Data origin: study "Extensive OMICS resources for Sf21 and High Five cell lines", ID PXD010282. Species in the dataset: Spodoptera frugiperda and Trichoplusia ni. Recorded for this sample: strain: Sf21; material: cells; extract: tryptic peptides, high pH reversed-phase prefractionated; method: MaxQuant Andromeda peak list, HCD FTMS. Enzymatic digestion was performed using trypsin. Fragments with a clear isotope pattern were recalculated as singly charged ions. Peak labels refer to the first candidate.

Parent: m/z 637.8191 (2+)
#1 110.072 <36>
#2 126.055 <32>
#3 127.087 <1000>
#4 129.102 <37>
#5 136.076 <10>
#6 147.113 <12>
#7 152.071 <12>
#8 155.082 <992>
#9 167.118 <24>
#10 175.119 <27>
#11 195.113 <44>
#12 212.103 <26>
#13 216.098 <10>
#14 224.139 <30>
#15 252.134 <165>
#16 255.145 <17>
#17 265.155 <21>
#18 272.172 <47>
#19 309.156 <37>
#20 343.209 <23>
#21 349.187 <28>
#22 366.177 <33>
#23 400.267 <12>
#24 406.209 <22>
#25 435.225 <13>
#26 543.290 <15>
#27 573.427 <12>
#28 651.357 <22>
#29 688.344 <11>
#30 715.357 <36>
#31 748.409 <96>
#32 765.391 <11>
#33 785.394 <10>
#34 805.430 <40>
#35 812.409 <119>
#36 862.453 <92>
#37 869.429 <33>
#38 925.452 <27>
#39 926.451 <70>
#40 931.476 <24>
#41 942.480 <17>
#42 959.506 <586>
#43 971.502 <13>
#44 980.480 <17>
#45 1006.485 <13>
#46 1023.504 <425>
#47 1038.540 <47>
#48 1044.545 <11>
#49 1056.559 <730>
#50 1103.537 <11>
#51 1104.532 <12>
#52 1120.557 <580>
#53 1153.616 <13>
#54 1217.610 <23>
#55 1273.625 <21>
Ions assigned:
y1 +R	175.119
y2 +P	272.172
y3 +A	343.209
y6 +PQM(ox)	715.357
y7 +P	812.409
y8 +G	869.429
y9 +G	926.451
y10 +P	1023.504
y11 +P	1120.557
y12 +P	1217.610
b2 +GP	155.082
b3 +P	252.134
b4 +P	349.187
b5 +G	406.209
b9	785.394
y2-NH3	255.145
y6-CH4SO	651.357
y7-CH4SO	748.409
y8-CH4SO	805.430
y9-CH4SO	862.453
y10-CH4SO	959.506
y10-NH3	1006.485
y11-CH4SO	1056.559
y11-NH3	1103.537
y12-CH4SO	1153.616
a2	127.087
a3	224.139
int. PP-CO	167.118
int. PP	195.113
int. PGG	212.103
int. PPGG	309.156
y11-NH3+i	1104.532
Likeliest peptide: GPPPGGPPQM(ox)APR
Match probability: 98%
Modified residues: oxidation on M10; Elemental formula: C55H87N17O16S; Monoisotopic mass: 1273.6237 Da; Share of listed intensity explained: 92%; Protein match: RNA-binding protein 4.1 isoform X1 (LOC118275408, A0A2H1V535); Protein's organism: Spodoptera frugiperda; Observed mass: 1273.624 Da; Order not shown by the fragments: P8-Q9